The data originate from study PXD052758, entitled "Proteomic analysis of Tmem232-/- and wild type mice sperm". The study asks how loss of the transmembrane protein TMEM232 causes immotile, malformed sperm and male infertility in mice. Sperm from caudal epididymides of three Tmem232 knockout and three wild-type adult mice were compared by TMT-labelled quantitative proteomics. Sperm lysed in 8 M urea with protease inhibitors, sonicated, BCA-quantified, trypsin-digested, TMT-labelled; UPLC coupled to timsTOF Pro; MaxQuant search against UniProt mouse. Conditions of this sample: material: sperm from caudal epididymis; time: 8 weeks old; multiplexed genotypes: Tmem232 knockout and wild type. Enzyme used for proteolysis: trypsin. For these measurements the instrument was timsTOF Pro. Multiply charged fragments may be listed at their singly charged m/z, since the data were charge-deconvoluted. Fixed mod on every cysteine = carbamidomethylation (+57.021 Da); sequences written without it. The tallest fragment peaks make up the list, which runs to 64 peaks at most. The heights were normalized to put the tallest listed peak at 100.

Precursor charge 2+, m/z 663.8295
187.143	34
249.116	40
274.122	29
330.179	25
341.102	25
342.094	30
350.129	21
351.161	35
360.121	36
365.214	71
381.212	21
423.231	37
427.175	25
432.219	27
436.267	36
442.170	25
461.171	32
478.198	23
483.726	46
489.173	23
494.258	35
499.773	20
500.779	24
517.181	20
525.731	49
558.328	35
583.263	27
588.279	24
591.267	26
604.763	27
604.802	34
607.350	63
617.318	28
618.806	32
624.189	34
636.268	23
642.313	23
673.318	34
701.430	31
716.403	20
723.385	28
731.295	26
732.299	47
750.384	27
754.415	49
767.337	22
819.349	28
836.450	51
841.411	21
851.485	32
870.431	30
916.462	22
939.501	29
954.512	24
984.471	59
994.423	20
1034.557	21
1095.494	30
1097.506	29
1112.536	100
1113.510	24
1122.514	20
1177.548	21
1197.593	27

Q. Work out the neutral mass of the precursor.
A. By the relation M = (m/z − 1.00728) × 2, M is 1325.644 Da.

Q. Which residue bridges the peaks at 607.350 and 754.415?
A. The spacing comes out at 147.065. That corresponds to phenylalanine (F), residue mass 147.068.

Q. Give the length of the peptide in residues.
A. Residues: 11.

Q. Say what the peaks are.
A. 1112.54 -> y9, 365.21 -> y3, 607.35 -> y5, 984.47 -> y8, 754.42 -> y6, 483.73 -> y8-H2O++, 494.26 -> y4, 187.14 -> a2, 604.80 -> y10-NH3++, 1095.49 -> y9-NH3

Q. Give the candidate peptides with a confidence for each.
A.
1. TLQDDFLEFAK 0.99